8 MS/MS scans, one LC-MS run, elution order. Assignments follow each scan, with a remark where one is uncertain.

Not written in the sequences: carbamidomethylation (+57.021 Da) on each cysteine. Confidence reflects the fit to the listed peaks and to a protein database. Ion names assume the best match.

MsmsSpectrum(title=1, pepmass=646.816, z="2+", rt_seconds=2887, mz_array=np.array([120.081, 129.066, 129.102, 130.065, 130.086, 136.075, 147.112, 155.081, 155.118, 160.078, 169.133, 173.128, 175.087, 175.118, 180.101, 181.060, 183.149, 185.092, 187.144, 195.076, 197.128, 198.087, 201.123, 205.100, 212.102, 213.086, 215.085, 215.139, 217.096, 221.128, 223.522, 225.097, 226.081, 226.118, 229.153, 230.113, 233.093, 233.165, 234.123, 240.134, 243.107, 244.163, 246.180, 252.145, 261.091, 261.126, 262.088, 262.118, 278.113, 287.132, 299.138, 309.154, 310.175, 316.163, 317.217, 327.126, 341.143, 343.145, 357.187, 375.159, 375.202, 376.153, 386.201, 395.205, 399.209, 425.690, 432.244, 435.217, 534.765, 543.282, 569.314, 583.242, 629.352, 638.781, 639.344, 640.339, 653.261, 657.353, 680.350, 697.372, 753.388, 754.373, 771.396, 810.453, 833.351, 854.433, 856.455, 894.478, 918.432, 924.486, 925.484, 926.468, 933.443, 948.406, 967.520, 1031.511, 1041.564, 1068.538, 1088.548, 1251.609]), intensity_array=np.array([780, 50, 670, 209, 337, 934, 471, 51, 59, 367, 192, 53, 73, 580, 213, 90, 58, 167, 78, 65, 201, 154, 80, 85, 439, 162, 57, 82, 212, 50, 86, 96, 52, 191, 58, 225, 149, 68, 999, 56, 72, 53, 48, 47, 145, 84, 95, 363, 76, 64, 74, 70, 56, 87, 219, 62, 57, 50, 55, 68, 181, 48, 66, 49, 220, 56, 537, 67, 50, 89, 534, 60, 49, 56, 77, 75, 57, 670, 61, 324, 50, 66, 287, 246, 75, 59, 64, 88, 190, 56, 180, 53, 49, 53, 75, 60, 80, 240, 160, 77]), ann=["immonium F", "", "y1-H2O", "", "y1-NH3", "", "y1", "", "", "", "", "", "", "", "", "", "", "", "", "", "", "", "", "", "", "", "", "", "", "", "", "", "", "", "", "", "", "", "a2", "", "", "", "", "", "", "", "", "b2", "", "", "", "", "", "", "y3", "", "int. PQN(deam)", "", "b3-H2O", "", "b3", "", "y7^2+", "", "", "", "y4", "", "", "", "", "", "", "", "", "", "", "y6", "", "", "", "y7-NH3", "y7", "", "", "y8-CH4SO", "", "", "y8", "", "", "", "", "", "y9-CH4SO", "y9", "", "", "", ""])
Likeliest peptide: NFLM(ox)NPQN(deam)GLK
Reliability: high
Competing matches: n/a
Share of listed intensity explained: 38% | Source protein: Ubiquitin-like domain-containing CTD phosphatase 1 (Ublcp1, Q8BGR9)

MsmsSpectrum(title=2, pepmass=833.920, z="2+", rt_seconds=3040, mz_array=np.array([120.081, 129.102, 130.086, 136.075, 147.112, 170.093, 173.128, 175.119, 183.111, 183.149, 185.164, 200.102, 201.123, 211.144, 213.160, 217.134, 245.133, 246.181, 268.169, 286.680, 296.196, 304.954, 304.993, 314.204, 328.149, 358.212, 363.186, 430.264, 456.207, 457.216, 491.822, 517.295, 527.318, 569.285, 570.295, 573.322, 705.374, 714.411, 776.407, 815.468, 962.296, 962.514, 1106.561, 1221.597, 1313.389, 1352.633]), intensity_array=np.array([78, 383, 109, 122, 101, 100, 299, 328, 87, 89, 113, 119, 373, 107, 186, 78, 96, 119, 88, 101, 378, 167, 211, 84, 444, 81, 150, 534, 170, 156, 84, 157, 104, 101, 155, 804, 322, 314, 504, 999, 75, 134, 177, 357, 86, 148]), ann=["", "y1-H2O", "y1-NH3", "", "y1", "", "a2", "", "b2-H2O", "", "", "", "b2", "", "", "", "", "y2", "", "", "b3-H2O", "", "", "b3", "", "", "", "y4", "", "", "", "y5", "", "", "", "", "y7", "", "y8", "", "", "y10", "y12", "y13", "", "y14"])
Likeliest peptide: ISIMN(deam)GSSVASTSPSVK via the M+1 peak
Reliability: fairly high
Competing matches: n/a
Share of listed intensity explained: 43% | Source protein: Polyadenylate-binding protein-interacting protein 2B (Paip2b, Q91W45)

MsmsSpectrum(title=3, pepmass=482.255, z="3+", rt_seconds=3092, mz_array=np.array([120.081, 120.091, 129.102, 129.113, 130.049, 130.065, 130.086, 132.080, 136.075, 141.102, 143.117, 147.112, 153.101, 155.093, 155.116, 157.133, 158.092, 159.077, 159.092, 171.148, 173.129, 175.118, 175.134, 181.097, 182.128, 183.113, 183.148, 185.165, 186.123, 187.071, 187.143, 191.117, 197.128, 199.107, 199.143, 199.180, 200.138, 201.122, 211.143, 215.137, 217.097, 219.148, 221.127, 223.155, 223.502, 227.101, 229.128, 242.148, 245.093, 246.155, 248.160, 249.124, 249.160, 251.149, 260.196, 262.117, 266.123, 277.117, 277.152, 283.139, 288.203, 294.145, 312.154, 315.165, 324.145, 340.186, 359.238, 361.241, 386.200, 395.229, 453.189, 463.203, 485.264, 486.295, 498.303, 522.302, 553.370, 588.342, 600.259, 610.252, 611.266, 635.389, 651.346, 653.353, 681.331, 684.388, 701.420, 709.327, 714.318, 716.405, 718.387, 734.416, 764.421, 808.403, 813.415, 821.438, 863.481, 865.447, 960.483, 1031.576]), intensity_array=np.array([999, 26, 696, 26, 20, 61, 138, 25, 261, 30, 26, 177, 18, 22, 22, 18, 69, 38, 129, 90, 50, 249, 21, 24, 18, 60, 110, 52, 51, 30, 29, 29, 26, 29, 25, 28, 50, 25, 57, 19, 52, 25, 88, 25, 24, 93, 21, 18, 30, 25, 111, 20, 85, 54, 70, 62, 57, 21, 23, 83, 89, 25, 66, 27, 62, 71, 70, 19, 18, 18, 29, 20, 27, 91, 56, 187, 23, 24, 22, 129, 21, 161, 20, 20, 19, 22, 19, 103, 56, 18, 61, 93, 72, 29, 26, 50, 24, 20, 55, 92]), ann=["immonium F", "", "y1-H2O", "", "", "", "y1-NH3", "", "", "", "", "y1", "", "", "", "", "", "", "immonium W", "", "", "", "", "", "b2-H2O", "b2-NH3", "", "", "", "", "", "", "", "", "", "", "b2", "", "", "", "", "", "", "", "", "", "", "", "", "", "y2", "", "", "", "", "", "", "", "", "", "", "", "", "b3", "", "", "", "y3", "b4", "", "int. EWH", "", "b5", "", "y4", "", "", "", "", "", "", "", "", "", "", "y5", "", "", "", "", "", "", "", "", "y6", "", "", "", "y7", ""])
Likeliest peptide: KAN(deam)AVFEWHITK
Reliability: high
Competing matches: n/a
Share of listed intensity explained: 38% | Source protein: Peroxisomal multifunctional enzyme type 2 (Hsd17b4, P51660)

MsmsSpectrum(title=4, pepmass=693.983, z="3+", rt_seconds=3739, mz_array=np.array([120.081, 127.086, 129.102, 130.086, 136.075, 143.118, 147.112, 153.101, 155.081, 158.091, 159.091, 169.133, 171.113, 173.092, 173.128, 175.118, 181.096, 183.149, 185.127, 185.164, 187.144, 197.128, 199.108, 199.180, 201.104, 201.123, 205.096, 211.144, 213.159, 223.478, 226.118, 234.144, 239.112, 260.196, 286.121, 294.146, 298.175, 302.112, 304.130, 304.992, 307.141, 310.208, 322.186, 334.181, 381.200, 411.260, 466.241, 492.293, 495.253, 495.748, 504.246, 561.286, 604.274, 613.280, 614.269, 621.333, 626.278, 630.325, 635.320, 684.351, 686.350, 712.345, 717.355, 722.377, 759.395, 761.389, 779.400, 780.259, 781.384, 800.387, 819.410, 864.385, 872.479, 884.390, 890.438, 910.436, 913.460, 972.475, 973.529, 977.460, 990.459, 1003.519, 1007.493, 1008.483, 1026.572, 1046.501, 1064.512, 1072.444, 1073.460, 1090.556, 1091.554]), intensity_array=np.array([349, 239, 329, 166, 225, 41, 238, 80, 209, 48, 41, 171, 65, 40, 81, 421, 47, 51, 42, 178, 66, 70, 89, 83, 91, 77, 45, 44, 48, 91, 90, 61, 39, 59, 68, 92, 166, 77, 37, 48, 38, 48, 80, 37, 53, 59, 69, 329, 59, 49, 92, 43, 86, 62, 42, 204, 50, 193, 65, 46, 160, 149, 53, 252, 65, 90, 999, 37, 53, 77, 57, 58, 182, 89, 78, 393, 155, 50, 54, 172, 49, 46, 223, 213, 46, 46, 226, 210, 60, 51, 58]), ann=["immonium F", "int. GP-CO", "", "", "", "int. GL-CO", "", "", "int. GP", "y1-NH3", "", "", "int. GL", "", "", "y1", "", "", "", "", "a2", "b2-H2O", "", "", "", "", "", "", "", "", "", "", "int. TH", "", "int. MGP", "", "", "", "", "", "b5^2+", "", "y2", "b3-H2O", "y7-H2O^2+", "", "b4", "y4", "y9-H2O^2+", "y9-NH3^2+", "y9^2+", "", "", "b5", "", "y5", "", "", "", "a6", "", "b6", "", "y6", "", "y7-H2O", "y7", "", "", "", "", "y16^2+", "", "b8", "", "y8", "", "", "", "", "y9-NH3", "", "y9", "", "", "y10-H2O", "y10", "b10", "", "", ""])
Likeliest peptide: LTHNM(ox)VN(deam)GMGPMGTEGLFR via the M+1 peak
Reliability: fairly high
Competing matches: n/a
Share of listed intensity explained: 52% | Source protein: Serine/threonine-protein kinase ATR (Atr, Q9JKK8)

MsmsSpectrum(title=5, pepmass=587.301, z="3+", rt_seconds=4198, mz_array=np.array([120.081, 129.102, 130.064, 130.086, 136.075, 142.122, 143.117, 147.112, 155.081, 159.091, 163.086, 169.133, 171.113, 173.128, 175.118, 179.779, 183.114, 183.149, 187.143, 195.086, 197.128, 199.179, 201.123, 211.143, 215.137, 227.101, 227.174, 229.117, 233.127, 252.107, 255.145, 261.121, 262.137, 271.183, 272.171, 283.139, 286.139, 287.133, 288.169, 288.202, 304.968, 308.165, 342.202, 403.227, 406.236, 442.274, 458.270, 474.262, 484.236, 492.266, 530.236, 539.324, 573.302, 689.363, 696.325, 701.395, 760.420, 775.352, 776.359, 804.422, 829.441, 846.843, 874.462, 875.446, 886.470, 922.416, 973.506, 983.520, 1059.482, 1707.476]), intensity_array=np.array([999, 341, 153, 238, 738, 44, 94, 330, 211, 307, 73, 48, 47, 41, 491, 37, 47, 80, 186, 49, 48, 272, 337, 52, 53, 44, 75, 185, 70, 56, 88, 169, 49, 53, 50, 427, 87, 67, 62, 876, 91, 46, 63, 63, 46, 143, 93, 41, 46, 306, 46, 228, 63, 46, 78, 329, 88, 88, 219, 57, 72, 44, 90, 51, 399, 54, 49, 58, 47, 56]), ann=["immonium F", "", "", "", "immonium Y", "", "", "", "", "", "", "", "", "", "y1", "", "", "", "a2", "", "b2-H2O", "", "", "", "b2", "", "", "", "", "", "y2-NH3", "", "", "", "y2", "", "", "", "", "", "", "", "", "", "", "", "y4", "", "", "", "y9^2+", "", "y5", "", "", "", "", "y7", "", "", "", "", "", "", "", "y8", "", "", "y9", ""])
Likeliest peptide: ITPYLLHFSN(deam)DSVPR
Reliability: fairly high
Competing matches: n/a
Share of listed intensity explained: 28% | Source protein: Phosphoinositide 3-kinase regulatory subunit 4 (Pik3r4, Q8VD65)

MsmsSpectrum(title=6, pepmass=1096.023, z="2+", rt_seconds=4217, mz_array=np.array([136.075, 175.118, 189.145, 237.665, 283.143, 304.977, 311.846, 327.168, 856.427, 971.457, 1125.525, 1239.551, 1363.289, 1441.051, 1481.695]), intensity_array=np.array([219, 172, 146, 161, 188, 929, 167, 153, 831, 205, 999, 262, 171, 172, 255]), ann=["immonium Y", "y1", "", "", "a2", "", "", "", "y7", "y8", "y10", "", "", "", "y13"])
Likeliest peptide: FYSQAIELNPGN(deam)AIYYGNR
Reliability: medium
Competing matches: FYSQAIELNPGNAIYYGN(deam)R [very low]
Source protein: Serine/threonine-protein phosphatase 5 (Ppp5c, Q60676)

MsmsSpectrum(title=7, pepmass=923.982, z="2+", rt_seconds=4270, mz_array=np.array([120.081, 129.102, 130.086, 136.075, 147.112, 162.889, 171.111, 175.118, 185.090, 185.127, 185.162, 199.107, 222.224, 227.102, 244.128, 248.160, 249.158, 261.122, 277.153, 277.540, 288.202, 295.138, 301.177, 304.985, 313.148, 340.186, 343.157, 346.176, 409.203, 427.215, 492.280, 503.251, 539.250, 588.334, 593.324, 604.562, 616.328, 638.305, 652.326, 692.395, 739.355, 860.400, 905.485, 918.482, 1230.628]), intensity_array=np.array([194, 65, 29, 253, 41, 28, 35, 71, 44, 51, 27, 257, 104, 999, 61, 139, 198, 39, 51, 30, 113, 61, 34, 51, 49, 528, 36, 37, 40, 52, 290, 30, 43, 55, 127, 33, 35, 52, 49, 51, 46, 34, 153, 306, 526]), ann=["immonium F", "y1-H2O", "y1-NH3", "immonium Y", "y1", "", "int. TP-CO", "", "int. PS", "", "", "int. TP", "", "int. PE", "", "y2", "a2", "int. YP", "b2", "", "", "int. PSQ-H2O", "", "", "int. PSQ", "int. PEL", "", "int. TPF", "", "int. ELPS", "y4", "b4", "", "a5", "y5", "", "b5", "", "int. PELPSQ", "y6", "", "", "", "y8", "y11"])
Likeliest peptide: LYPELPSQPEVTPFTK via the M+1 peak
Reliability: high
Competing matches: n/a
Share of listed intensity explained: 82% | Source protein: Ectopic P granules protein 5 homolog (Epg5, Q80TA9)

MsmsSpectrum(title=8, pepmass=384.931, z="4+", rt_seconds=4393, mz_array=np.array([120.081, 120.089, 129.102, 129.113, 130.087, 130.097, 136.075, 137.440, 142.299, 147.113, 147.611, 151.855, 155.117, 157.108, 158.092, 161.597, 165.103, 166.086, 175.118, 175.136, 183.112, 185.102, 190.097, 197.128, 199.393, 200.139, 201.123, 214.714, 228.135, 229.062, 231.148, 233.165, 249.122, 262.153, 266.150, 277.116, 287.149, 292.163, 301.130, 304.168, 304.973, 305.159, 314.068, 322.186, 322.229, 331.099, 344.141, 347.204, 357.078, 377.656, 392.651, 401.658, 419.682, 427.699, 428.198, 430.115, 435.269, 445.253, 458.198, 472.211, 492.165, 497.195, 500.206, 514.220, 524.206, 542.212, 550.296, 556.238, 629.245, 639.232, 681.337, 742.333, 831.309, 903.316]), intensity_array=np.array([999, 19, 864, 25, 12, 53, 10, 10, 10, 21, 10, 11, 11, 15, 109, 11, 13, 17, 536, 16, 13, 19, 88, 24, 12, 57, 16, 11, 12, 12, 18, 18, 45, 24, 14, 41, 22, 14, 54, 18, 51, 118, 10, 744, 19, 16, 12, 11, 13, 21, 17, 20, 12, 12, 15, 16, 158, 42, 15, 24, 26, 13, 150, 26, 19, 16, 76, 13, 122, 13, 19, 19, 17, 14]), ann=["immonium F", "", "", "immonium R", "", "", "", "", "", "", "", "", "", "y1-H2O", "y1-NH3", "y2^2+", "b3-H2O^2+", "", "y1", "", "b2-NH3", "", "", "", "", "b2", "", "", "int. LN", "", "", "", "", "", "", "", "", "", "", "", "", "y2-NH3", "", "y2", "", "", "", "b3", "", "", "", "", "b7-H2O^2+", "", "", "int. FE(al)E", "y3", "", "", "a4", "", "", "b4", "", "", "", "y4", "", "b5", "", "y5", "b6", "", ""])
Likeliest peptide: AKFEELNMDLFR, carrying an aluminium ion in place of three protons (+23.958 Da) at an undetermined site
Reliability: fairly high
Competing matches: n/a
Source protein: Endoplasmic reticulum chaperone BiP (Hspa5, P20029)

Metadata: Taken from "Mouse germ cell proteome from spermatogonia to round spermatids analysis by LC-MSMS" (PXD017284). Source species: Mus musculus. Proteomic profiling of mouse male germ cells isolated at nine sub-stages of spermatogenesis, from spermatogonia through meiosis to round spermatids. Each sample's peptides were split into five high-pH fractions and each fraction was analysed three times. The sample was digested using trypsin. Spectra were acquired by HCD fragmentation; the instrument was Q Exactive HF.